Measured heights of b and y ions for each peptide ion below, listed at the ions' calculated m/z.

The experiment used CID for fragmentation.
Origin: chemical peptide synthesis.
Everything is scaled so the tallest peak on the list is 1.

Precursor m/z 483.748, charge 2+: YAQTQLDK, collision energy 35
147.113 0.02 y1; 235.108 0.34 b2
252.145 0.01 y4^2; 262.140 0.12 y2
363.166 0.13 b3; 366.698 0.17 y6^2
375.224 0.10 y3; 402.217 0.02 y7^2
464.214 0.05 b4; 503.282 0.09 y4
592.273 0.05 b5; 604.330 0.57 y5
705.357 0.08 b6; 732.389 1.00 y6
803.426 0.21 y7; 820.384 0.10 b7

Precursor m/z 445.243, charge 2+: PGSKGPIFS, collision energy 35
155.081 0.05 b2; 214.119 0.01 b5^2
242.114 0.04 b3; 253.118 0.48 y2
262.645 0.01 b6^2; 319.187 0.11 b7^2
366.202 0.02 y3; 368.205 0.01 y7^2
370.208 0.26 b4; 392.721 1.00 b8^2
427.230 0.18 b5; 463.255 0.03 y4
520.277 0.08 y5; 524.283 0.02 b6
637.367 0.90 b7; 648.372 0.03 y6
735.404 0.16 y7; 784.435 0.15 b8
792.425 0.26 y8

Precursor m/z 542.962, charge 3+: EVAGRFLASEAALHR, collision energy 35
175.119 0.05 y1; 213.135 0.02 y3^2
229.118 0.04 b2; 248.653 0.03 y4^2
257.143 0.01 b5^2; 284.172 0.12 y5^2
300.155 0.01 b3; 312.178 0.15 y2
330.677 0.01 b6^2; 348.693 0.03 y6^2
357.177 0.01 b4; 387.219 0.02 b7^2
392.209 0.22 y7^2; 422.737 0.02 b8^2
425.262 0.29 y3; 427.728 0.06 y8^2
466.253 0.02 b9^2; 484.270 0.02 y9^2
496.299 0.40 y4; 513.278 0.06 b5
557.804 0.13 y10^2; 566.293 0.08 b11^2
567.336 0.35 y5; 601.812 0.06 b12^2
635.854 0.01 y11^2; 658.354 0.02 b13^2
660.346 0.01 b6; 664.365 0.14 y12^2
696.379 0.09 y6; 699.884 1.00 y13^2
726.883 0.14 b14^2; 749.418 0.06 y14^2
773.430 0.04 b7; 783.411 0.15 y7
844.468 0.07 b8; 854.448 0.08 y8
931.500 0.02 b9; 967.532 0.01 y9
1060.542 0.02 b10; 1114.600 0.02 y10
1131.579 0.01 b11; 1202.616 0.01 b12
1315.700 0.01 b13

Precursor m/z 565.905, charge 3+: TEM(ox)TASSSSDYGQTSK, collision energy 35
231.098 0.18 b2; 232.129 0.04 y4^2
234.145 0.03 y2; 260.640 0.01 y5^2
335.193 0.08 y3; 342.172 0.11 y6^2
378.133 0.04 b3; 399.685 0.06 y7^2
443.201 0.11 y8^2; 463.251 0.04 y4
479.181 0.09 b4; 486.717 0.11 y9^2
520.273 0.45 y5; 530.233 0.11 y10^2
550.218 0.22 b5; 609.268 0.02 y12^2
637.250 0.12 b6; 659.792 0.03 y13^2
683.336 0.26 y6; 724.282 1.00 b7
733.309 0.13 y14^2; 798.363 0.16 y7
811.314 0.06 b8; 885.395 0.04 y8
898.346 0.03 b9; 972.427 0.01 y9
1013.373 0.17 b10; 1059.459 0.01 y10
1146.491 0.01 y11; 1176.436 0.02 b11
1217.528 0.01 y12; 1233.458 0.01 b12

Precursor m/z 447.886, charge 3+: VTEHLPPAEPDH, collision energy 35
136.055 0.01 y2^2; 156.077 0.04 y1
184.582 0.04 y3^2; 201.123 0.08 b2
234.116 0.01 b4^2; 249.103 0.02 y4^2
271.104 0.02 y2; 290.658 0.03 b5^2
330.166 0.09 b3; 333.148 0.19 y6^2
339.184 0.32 b6^2; 368.156 0.50 y3
381.674 1.00 y7^2; 387.711 0.23 b7^2
423.229 0.40 b8^2; 438.217 0.25 y8^2
467.225 0.04 b4; 487.751 0.51 b9^2
497.199 0.19 y4; 506.746 0.04 y9^2
536.277 0.01 b10^2; 568.236 0.29 y5
571.267 0.51 y10^2; 580.309 0.39 b5
593.791 0.01 b11^2; 621.791 0.57 y11^2
665.289 0.37 y6; 677.362 0.13 b6
762.342 0.10 y7; 774.414 0.01 b7
845.452 0.06 b8; 875.426 0.04 y8
974.494 0.02 b9

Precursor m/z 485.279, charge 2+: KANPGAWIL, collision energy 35
200.139 0.01 b2; 245.186 0.14 y2
270.150 0.01 b6^2; 314.182 0.23 b3
363.190 0.07 b7^2; 411.235 0.07 b4
419.732 1.00 b8^2; 431.265 0.11 y3
468.257 0.08 b5; 502.302 0.01 y4
539.294 0.14 b6; 559.324 0.01 y5
656.377 0.29 y6; 725.373 0.36 b7
770.420 0.02 y7; 838.457 0.52 b8
841.457 0.01 y8

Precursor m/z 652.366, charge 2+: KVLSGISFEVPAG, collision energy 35
228.171 0.01 b2; 244.129 0.39 y3
341.255 0.01 b3; 343.198 0.05 y4
343.216 0.05 b7^2; 428.287 0.01 b4
472.240 0.01 y5; 481.271 0.01 b9^2
485.308 0.01 b5; 530.805 0.02 b10^2
579.332 0.07 b11^2; 598.392 0.15 b6
614.850 0.13 b12^2; 619.309 0.02 y6
685.424 0.03 b7; 706.341 0.08 y7
819.425 0.01 y8; 832.493 0.03 b8
876.446 0.01 y9; 961.535 0.07 b9
963.478 0.03 y10; 1060.604 1.00 b10
1076.562 0.01 y11; 1157.656 0.01 b11
1175.631 0.01 y12

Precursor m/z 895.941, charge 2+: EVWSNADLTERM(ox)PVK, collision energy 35
343.234 0.11 y3; 415.198 0.08 b3
490.269 0.06 y4; 495.276 0.05 y8^2
502.230 0.07 b4; 588.308 0.05 y10^2
616.273 0.06 b5; 645.330 0.11 y11^2
646.370 0.22 y5; 651.310 0.11 b11^2
687.310 0.13 b6; 688.846 0.22 y12^2
724.827 0.07 b12^2; 773.354 0.17 b13^2
775.413 0.17 y6; 781.885 0.48 y13^2
802.337 0.38 b7; 822.888 0.32 b14^2
831.419 1.00 y14^2; 876.461 0.33 y7
915.421 0.04 b8; 989.545 0.71 y8
1016.468 0.05 b9; 1104.572 0.22 y9
1145.511 0.12 b10; 1175.609 0.16 y10
1289.652 0.04 y11; 1301.612 0.16 b11
1376.684 0.11 y12; 1448.647 0.25 b12
1545.700 0.04 b13; 1562.763 0.04 y13
1644.769 0.13 b14; 1661.832 0.02 y14

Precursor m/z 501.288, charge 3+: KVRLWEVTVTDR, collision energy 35
175.119 0.14 y1; 196.100 0.01 y3^2
228.171 0.01 b2; 245.635 0.02 y4^2
249.182 0.01 b4^2; 290.146 0.03 y2
296.158 0.06 y5^2; 342.221 0.05 b5^2
345.693 0.06 y6^2; 384.272 0.08 b3
391.194 0.50 y3; 406.742 0.17 b6^2
410.214 0.01 y7^2; 456.277 0.44 b7^2
490.262 1.00 y4; 497.356 0.01 b4
503.254 0.01 y8^2; 506.801 0.02 b8^2
556.335 0.14 b9^2; 559.796 0.01 y9^2
591.310 0.95 y5; 637.846 0.13 y10^2
664.372 0.22 b11^2; 683.435 0.04 b5
687.380 0.51 y11^2; 690.378 0.23 y6
812.478 0.11 b6; 819.421 0.05 y7
911.546 0.07 b7; 1005.500 0.01 y8
1012.594 0.01 b8; 1111.662 0.01 b9
1118.584 0.01 y9